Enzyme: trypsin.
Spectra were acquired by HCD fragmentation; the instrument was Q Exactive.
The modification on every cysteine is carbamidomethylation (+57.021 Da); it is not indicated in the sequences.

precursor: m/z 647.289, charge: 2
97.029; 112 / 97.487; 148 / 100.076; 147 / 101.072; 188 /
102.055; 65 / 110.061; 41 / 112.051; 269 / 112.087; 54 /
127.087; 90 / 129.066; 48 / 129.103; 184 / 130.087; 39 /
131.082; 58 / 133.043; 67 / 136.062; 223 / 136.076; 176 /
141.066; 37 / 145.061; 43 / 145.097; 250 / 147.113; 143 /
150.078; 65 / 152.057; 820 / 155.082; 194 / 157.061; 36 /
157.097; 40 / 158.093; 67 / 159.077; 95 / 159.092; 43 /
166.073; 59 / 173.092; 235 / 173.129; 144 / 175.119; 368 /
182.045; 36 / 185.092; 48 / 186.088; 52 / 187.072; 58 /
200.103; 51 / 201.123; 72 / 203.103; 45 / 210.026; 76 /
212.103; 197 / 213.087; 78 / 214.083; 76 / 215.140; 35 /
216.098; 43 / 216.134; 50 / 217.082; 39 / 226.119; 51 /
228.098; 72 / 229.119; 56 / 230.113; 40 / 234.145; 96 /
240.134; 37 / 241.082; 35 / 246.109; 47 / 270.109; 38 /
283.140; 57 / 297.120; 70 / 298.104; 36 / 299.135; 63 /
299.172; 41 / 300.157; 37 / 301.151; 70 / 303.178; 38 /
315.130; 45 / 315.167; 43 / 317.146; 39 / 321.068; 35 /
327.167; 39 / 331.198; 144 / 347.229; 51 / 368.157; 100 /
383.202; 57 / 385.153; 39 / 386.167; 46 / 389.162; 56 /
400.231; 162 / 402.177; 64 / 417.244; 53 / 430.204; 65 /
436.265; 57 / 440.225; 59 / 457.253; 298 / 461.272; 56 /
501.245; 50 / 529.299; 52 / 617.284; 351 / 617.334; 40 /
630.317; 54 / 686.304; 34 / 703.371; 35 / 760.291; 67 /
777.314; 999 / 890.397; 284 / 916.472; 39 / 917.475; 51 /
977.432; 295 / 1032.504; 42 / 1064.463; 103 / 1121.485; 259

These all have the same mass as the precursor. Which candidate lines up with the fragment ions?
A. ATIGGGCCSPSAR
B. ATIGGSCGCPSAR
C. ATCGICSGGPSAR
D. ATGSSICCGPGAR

Chosen: D (ATGSSICCGPGAR).

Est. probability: 99%
Assignments: 175.12 = y1 +R; 303.18 = y3 +GA; 400.23 = y4 +P; 457.25 = y5 +G; 617.28 = y6 +C; 777.31 = y7 +C; 389.16 = y7++; 890.40 = y8 +I; 977.43 = y9 +S; 1064.46 = y10 +S; 1121.49 = y11 +G; 173.09 = b2 +AT; 230.11 = b3 +G; 317.15 = b4 +S; 158.09 = y1-NH3; 383.20 = y4-NH3; 440.23 = y5-NH3; 760.29 = y7-NH3; 155.08 = b2-H2O; 212.10 = b3-H2O; 299.14 = b4-H2O; 386.17 = b5-H2O; 145.10 = a2; 101.07 = GA-CO internal; 129.07 = GA internal; 131.08 = TG-CO internal; 141.07 = TG-H2O internal; 145.06 = GS internal; 159.08 = TG internal; 173.13 = SI-CO internal; 201.12 = SI internal; 226.12 = PGA internal; 228.10 = TGS-H2O internal; 246.11 = TGS internal; 283.14 = GPGA internal; 321.07 = CC internal; 112.09 = R-NH3 immonium; 133.04 = C(cam) immonium